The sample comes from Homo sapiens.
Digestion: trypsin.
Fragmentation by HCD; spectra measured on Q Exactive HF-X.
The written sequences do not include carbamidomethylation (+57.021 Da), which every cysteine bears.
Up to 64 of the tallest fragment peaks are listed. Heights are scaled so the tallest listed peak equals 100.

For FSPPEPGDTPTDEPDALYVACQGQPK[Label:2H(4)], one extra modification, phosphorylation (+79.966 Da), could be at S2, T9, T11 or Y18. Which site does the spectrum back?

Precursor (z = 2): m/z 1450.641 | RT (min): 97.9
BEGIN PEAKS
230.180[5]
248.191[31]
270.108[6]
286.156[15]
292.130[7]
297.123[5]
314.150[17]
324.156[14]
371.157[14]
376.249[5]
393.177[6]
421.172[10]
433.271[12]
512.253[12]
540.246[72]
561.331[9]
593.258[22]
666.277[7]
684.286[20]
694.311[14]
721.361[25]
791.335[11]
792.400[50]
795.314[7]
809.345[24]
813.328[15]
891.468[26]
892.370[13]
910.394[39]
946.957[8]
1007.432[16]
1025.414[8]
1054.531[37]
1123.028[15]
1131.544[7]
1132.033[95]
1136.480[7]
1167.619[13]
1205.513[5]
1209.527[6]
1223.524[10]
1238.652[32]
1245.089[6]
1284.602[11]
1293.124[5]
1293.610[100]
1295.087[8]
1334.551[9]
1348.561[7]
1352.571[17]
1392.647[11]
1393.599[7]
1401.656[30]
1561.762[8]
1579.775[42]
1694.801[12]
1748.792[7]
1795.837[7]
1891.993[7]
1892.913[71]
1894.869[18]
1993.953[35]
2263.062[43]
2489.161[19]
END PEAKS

For y21^2+ at 1132.033, y24^2+ at 1293.610 and y21 at 2263.062, S2 gives a match and placement on T9 gives none. Judged by y21^2+ at 1132.033, y24^2+ at 1293.610 and y17 at 1892.913, the fit is to S2 and not to T11. The observation of y21^2+ at 1132.033, y24^2+ at 1293.610 and y17 at 1892.913 is consistent with S2 and inconsistent with Y18. Site: S2. Peptide: FS[Phospho]PPEPGDTPTDEPDALYVACQGQPK[Label:2H(4)].

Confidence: 99%
Ion assignments:
230.18	y2-H2O
248.19	y2
270.11	internal-PGD
314.15	b3-H3PO4
324.16	internal-PPE
371.16	internal-PGDT
376.25	y3
433.27	y4
540.25	b5-H3PO4
561.33	y5
593.26	internal-PPEPGD
721.36	y6
792.40	y7
809.35	b8-H3PO4
891.47	y8
910.39	b9-H3PO4
946.96	y17^2+
1054.53	y9
1123.03	y21-H2O^2+
1132.03	y21^2+
1167.62	y10
1223.52	b12-H3PO4
1238.65	y11
1245.09	y23^2+
1284.60	y24-H2O^2+
1293.61	y24^2+
1352.57	b13-H3PO4
1401.66	p-H3PO4^2+
1561.76	y14-H2O
1579.78	y14
1694.80	y15
1795.84	y16
1892.91	y17
1993.95	y18
2263.06	y21
2489.16	y23